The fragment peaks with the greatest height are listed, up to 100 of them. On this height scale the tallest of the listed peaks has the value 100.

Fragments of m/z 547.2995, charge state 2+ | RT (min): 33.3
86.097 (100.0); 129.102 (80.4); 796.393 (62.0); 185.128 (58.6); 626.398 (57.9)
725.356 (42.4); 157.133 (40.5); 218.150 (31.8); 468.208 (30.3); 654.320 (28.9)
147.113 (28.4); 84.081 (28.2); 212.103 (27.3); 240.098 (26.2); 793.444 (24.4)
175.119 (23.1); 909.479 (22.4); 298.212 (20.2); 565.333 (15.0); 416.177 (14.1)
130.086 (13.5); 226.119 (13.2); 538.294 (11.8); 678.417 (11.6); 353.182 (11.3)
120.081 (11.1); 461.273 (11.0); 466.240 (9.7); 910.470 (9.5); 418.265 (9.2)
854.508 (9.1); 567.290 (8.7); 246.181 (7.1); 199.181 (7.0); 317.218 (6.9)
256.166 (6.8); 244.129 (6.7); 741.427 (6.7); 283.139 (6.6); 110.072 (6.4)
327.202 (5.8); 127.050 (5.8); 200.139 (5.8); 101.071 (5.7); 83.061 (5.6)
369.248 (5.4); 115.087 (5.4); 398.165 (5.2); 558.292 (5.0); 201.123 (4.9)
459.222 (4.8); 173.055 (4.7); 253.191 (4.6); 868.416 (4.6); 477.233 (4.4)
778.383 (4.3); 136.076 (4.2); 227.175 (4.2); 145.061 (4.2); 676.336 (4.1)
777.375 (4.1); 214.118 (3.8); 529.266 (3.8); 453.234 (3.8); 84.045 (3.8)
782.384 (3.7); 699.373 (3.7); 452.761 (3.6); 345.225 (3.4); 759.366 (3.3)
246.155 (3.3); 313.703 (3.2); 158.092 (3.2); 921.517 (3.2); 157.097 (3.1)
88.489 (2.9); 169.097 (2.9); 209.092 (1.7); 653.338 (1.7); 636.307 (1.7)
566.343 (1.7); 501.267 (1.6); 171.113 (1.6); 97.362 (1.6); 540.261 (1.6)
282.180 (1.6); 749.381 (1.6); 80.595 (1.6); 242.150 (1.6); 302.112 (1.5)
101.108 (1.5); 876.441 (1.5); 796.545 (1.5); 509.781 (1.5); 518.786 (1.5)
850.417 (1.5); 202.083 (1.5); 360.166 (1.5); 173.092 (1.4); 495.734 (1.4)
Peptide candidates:
- ALIAASTGYAR, highly likely
Formula: C48H80N14O15
Calculated monoisotopic mass: 1092.5928 Da
Cleavages seen: 8 of 10
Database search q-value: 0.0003
Organism: Paracoccus denitrificans
Neutral mass: 1092.584 Da
Order not fixed by the main ion series: A1-L2, G8-Y9
Fragment assignments:
| m/z | ion |
|---|---|
| 86.10 | imm(L/I) |
| 136.08 | imm(Y) |
| 157.13 | a2 |
| 158.09 | y1-17 |
| 175.12 | y1 |
| 185.13 | b2 |
| 246.16 | y2 |
| 256.17 | int(IAA) |
| 298.21 | b3 |
| 369.25 | b4 |
| 466.24 | y4 |
| 538.29 | prec-18^2 |
| 567.29 | y5 |
| 636.31 | y6-18 |
| 654.32 | y6 |
| 725.36 | y7 |
| 778.38 | y8-18 |
| 796.39 | y8 |
| 909.48 | y9 |
Apparently also in the isolation window: GDKDIFTVAK/2 at m/z 547.30, with y1 147.11, b2 173.06, y2 218.15, y3 317.22, b4 416.18, y4 418.27, y5 565.33, y6 678.42, b7 777.38, y7 793.44, b8 876.44

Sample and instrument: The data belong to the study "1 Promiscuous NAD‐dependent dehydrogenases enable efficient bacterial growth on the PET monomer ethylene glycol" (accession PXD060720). The material is from Paracoccus denitrificans SD1. Sample conditions: material: cells. Digestion of the proteins employed trypsin. Mass spectrometer: Orbitrap Exploris 480. Fragmentation method: HCD.